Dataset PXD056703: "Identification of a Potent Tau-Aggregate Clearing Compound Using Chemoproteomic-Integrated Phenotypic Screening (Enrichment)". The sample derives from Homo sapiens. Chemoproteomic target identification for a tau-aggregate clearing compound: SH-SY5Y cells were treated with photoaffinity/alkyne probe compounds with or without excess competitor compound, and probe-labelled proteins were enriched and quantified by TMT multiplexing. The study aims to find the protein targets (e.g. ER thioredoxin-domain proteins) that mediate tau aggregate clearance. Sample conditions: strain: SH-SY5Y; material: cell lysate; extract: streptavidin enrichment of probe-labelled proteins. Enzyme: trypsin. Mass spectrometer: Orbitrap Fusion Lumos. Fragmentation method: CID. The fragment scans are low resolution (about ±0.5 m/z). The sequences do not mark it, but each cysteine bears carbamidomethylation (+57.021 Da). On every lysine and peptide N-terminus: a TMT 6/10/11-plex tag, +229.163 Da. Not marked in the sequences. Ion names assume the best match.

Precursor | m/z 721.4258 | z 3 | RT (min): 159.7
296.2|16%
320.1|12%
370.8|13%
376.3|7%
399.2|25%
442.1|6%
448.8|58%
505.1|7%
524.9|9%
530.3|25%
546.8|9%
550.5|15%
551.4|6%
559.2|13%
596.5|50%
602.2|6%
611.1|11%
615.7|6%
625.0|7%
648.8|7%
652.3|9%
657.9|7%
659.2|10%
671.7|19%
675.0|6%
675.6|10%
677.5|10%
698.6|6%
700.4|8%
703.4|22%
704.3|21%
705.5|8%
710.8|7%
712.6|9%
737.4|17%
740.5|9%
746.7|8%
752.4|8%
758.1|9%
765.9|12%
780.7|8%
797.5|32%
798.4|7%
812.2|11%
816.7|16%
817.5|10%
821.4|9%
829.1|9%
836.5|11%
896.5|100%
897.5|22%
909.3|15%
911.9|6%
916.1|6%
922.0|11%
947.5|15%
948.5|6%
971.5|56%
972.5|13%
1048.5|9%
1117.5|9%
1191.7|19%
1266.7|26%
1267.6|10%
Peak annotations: y3+ (320.1), y5+ (530.3), y10+ (971.5), y13+ (1266.7), b6+ (740.5), b7+ (797.5), b8+ (896.5), b8++ (448.8), b10++ (546.8), b11+ (1191.7), b11++ (596.5), b18++ (922.0), y13-H2O++ (625.0), b7+ isotope (798.4), b8+ isotope (897.5), y10+ isotope (972.5), y13+ isotope (1267.6)
Leading candidate: AIAIAAGVPVVPGTDAPITSL
Confidence: fairly high
Close rivals: none
PTMs: only the fixed ones | Precursor mass error: -0.2 ppm | Matched intensity: 48% | Bond coverage: 7 of 20 | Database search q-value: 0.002 | Protein: Pyruvate carboxylase, mitochondrial (PC, P11498) | Location: 157-177 | Taxon: Homo sapiens | Precursor neutral mass: 2161.256 Da | Stretches of unproven order: A1-A6, P9-V10, P12-A16, P17-I18, T19-L21